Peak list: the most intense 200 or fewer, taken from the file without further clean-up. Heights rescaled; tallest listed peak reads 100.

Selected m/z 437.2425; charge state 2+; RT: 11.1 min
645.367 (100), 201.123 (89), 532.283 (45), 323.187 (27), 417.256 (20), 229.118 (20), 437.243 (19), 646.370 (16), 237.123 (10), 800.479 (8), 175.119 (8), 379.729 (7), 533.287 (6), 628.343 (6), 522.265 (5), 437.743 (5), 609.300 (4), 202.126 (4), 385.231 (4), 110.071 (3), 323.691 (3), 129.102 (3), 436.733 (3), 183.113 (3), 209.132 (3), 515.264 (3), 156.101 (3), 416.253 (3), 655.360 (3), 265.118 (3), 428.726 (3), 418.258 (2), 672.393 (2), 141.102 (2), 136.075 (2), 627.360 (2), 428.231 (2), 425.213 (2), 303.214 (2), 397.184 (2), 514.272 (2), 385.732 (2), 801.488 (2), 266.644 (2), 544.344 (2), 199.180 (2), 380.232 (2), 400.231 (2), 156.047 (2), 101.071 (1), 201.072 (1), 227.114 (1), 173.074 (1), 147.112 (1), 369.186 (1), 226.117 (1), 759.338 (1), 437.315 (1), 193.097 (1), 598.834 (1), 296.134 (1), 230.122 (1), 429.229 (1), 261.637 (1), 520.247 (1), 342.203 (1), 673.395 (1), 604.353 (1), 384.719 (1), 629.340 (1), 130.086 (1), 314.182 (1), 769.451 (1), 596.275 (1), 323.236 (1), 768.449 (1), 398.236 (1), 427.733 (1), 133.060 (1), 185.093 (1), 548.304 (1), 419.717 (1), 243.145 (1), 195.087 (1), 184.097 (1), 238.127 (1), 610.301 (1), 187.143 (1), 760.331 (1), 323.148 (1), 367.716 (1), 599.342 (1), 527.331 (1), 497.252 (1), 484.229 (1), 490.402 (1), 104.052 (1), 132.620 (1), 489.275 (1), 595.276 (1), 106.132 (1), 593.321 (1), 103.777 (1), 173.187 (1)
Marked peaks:
ion	m/z
y1	175.119
y2	303.214
y3	417.256
y4	532.283
y4^2	266.644
y5	645.367
y5^2	323.187
y6^2	379.729
b2	229.118
b3	342.203
y3-17	400.231
y4-18	514.272
y5-18	627.360
y5-17	628.343
y5-18^2	314.182
a2	201.123
precursor-17^2	428.726
precursor^2	437.243
int. NK	243.145
a2 13C	202.126
b2 13C	230.122
y5^2 13C	323.691
y6^2 13C	380.232
y3 13C	418.258
precursor-17^2 13C	429.229
precursor^2 13C	437.743
y4 13C	533.287
y5 13C	646.370
Peptide: DILDNKR
Probability: 99%
Modified residues: none
Molecular formula: C36H64N12O13
Theoretical neutral mass: 872.4716 Da
Intensity explained: 76%
Source protein: DNA topoisomerase (Amuc_0898, B2UQJ6)
Location: 367-373
Species: Akkermansia muciniphila
Stretches of unproven order: none

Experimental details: In terms of species, the sample is from Akkermansia muciniphila ATCC BAA-835. The sample: strain: MucT (ATCC BAA-835); material: cells; medium: basal medium; treatment: vehicle control; time: 21 h. enzyme=trypsin. Note that the data were acquired on Orbitrap Exploris 480 with HCD fragmentation.